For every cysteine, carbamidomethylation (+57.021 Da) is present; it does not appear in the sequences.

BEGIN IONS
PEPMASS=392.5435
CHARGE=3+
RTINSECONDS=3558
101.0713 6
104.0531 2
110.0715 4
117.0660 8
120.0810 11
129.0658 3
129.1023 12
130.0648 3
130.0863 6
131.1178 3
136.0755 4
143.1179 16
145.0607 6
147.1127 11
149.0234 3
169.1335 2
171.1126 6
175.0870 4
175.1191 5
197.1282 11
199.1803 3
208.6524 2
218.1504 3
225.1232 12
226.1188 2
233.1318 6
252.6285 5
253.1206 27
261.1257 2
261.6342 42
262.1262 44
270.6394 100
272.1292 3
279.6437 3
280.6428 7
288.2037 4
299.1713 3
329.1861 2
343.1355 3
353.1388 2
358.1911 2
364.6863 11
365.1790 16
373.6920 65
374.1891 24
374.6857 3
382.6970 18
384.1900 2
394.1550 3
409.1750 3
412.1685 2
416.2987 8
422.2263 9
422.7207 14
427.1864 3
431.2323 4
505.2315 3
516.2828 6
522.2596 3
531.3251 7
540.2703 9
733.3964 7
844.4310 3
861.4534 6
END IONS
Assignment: GSGIQW[Oxidation]DLRK 0.90
Elemental formula: C51H82N16O16 | Calculated mass: 1174.6095 Da | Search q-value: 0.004
Interpreted peaks: imm Q at 101.0713, a2 at 117.0660, y1-H2O at 129.1023, y1-NH3 at 130.0863, b2 at 145.0607, y1 at 147.1127, y3²⁺ at 208.6524, y3 at 416.2987, y6-H2O²⁺ at 422.2263, y6-NH3²⁺ at 422.7207, y6²⁺ at 431.2323, y8²⁺ at 516.2828, y4 at 531.3251, y5 at 733.3964, y6-NH3 at 844.4310, y6 at 861.4534

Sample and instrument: Source species: Mus musculus. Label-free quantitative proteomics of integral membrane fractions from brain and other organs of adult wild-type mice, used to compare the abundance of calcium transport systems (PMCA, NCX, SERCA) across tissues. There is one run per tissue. Peptides were generated by digestion with trypsin.